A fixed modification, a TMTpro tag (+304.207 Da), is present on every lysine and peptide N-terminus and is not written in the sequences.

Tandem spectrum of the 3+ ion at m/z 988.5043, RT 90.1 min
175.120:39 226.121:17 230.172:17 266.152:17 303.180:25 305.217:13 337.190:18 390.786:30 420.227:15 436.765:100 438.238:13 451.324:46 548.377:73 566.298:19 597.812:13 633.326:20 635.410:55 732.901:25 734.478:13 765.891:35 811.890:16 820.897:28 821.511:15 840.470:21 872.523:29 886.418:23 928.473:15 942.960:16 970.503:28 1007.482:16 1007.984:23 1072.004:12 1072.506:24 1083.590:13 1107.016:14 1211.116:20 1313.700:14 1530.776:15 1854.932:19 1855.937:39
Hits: {"DRFGLEGDEESTMLEESVSPK": "secure"}
Modified residues: only the fixed ones; Calculated mass: 2962.4727 Da; Mass error: +6.2 ppm; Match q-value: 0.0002; Observed mass: 2962.491 Da
Assignments: 548.377 [y2+] | 635.410 [y3+] | 451.324 [y1+] | 820.897 [b12++] | 1072.506 [b16++ isotope] | 886.418 [b13++] | 1007.984 [b15++ isotope] | 1007.482 [b15++] | 942.960 [b14++] | 811.890 [b12-H2O++] | 821.511 [y5+] | 1107.016 [b17-NH3++] | 597.812 [b8++] | 305.217 [whole tag] | 734.478 [y4+] | 1072.004 [b16++]

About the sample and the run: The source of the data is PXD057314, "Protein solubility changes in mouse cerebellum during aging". Origin (species): Mus musculus. Experimental condition: run type: fraction series; material: cerebellum; fraction: 42. Proteins were cut into peptides with trypsin. The peptide ions were fragmented by HCD; the mass spectrometer was Orbitrap Exploris 480.